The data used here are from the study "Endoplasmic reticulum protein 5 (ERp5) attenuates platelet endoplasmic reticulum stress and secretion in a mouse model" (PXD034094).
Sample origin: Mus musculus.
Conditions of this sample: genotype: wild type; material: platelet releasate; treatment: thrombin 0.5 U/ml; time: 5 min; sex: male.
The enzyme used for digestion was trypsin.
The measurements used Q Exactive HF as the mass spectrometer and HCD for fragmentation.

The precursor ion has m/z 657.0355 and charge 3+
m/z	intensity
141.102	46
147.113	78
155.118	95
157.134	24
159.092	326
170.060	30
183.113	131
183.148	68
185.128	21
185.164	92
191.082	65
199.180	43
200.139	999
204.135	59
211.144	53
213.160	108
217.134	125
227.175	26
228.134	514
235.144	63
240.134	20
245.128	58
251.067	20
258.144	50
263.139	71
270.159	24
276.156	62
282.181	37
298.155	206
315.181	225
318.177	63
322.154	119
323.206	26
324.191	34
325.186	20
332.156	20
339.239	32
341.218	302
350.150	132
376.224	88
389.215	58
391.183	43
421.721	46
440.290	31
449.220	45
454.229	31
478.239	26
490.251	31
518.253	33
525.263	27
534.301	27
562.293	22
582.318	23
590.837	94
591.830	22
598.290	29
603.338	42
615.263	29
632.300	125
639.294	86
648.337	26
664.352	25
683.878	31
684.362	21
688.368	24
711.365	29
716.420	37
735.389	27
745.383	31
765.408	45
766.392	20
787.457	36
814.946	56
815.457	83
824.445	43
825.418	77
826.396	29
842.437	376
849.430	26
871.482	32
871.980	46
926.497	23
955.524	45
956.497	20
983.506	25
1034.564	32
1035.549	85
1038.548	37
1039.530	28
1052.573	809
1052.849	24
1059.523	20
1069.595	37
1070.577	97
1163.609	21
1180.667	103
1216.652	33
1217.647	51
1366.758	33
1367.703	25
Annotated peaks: 147.113 [y1]; 159.092 [Imm-W]; 183.148 [internal PL-CO]; 185.164 [internal IV-CO]; 199.180 [internal LI-CO]; 200.139 [a2]; 204.135 [y2]; 211.144 [internal PL]; 213.160 [internal IV]; 227.175 [internal LI]; 228.134 [b2]; 235.144 [internal VY-CO]; 263.139 [internal VY]; 315.181 [internal WK]; 318.177 [y3]; 322.154 [internal YW-CO]; 323.206 [b3-H2O]; 324.191 [b3-NH3]; 325.186 [internal PIN]; 339.239 [internal KPL]; 341.218 [b3]; 350.150 [internal YW]; 376.224 [internal IVY]; 389.215 [y4]; 421.721 [y8++]; 440.290 [b4]; 449.220 [internal VYW]; 454.229 [internal PINE]; 518.253 [y5]; 525.263 [internal PINEA]; 590.837 [y11++]; 632.300 [y6]; 683.878 [y12++]; 745.383 [y7]; 765.408 [y13++]; 814.946 [y14++]; 825.418 [y8-NH3]; 842.437 [y8]; 871.482 [y15++]; 871.980 [y15++ 13C]; 955.524 [y9]; 1034.564 [y10-H2O]; 1035.549 [y10-NH3]; 1052.573 [y10]; 1180.667 [y11]; 1366.758 [y12]
Best candidate: NLIVYWKPLPINEANGK, firm, 99%
Calculated mass: 1968.0833 Da; Mass error: +0.7 ppm; Share of listed intensity explained: 72%; Protein: Leukemia inhibitory factor receptor (Lifr, P42703); Location: 546-562; Species: Mus musculus